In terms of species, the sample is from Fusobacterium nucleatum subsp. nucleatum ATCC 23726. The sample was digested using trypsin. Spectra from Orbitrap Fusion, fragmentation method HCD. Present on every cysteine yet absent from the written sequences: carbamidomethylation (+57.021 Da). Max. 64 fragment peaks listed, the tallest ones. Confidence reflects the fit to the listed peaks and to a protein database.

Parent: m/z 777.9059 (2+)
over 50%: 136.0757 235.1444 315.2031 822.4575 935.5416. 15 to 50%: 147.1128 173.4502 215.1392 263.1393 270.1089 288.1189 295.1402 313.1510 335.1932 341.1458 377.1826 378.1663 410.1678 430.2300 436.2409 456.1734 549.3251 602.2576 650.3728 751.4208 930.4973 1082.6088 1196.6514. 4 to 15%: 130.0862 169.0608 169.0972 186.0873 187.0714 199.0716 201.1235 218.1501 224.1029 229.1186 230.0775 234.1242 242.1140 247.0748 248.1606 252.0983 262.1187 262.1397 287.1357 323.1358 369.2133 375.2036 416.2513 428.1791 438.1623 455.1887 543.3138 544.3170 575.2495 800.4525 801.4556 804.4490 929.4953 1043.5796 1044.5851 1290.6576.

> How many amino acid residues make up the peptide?
15 residues.

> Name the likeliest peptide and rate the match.
EGTANFLATTLTSTK 99%

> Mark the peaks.
130.0862 y1-NH3, 147.1128 y1, 169.0608 b2-H2O, 186.0873 internal-AN, 187.0714 b2, 215.1392 internal-TL, 234.1242 internal-NF-CO, 248.1606 y2, 262.1187 internal-NF, 270.1089 b3-H2O, 287.1357 internal-TAN, 288.1189 b3, 335.1932 y3, 341.1458 b4-H2O, 375.2036 internal-NFL, 436.2409 y4, 455.1887 b5-H2O, 456.1734 b5-NH3, 549.3251 y5, 602.2576 b6-H2O, 650.3728 y6, 751.4208 y7, 804.4490 y8-H2O, 822.4575 y8, 935.5416 y9, 1082.6088 y10, 1196.6514 y11

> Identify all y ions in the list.
y1, y2, y3, y4, y5, y6, y7, y8, y9, y10 and y11.

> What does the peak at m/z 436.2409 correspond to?
The ion y4 accounts for m/z 436.2409: the last 4 residues (TSTK), charge 1+.

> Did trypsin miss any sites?
Zero.